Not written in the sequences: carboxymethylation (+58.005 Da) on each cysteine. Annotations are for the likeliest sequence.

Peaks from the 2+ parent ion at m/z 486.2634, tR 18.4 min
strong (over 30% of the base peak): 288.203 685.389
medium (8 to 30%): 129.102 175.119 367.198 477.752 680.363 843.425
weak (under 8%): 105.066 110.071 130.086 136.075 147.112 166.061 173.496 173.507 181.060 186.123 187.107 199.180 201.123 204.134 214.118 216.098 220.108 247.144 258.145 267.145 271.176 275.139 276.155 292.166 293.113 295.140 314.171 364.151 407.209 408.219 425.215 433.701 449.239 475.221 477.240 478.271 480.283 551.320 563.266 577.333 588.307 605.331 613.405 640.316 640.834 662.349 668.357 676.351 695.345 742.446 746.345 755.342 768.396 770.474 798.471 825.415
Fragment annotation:
  129.102 y(1)-18
  843.425 y(7)
  477.752 parent-17(2+)
  367.198 y(3)
  680.363 y(6)
  204.134 y(2)
  186.123 y(2)-18
  147.112 y(1)
  130.086 y(1)-17
  136.075 immonium Y
  551.320 y(5)
  605.331 b(5)
  364.151 int. YEA
  480.283 y(4)
  275.139 b(2)-17
  768.396 b(6)
  662.349 y(6)-18
  588.307 b(5)-17
  292.166 b(2)
  475.221 b(4)-17
  577.333 a(5)
  825.415 b(7)
  314.171 int. EAI
  187.107 y(2)-17
Interpretation: KYEAIYGK (99%)
Modified residues: none
Precursor error: -0.1 ppm
Backbone bonds with an ion: 7 of 7
Neutral mass: 970.512 Da
Residues whose order the peaks leave open: none

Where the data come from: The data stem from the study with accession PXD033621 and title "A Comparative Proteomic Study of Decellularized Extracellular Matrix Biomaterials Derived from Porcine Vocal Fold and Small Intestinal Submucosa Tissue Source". Sampled organism(s): Sus scrofa. Proteins were cut into peptides with trypsin. Acquisition instrument: Orbitrap Fusion.